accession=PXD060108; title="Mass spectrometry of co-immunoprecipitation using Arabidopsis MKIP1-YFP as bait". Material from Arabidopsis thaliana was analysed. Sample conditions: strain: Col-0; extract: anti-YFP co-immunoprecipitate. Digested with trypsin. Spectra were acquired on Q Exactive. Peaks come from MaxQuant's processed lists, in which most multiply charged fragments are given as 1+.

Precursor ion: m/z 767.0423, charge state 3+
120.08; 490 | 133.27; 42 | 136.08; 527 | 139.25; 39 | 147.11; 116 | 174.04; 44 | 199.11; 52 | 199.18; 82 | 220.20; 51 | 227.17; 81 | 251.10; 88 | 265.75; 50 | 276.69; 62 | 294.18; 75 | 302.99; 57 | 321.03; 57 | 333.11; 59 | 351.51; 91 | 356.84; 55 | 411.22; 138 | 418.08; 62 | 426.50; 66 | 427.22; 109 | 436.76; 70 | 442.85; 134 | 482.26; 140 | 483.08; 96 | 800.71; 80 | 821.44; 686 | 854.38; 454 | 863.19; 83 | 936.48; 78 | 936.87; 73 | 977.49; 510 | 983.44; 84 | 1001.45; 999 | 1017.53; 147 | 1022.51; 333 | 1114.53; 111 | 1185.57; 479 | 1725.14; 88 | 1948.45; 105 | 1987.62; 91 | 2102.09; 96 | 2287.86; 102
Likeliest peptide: TPLDPDASGFIYSNPIETSFK
Posterior probability: 99%
Runners-up: n/a
Theoretical neutral mass: 2298.1056 Da | Bond coverage: 10 of 20 | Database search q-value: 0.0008 | Observed mass: 2298.105 Da
What each peak is: imm(F) = 120.08; imm(Y) = 136.08; y1 = 147.11; b2 = 199.11; internal YS = 251.10; y2 = 294.18; y7^2 = 411.22; b4 = 427.22; y4 = 482.26; y7 = 821.44; b9 = 854.38; b10-H2O = 983.44; b10 = 1001.45; y9 = 1022.51; b11 = 1114.53; y10 = 1185.57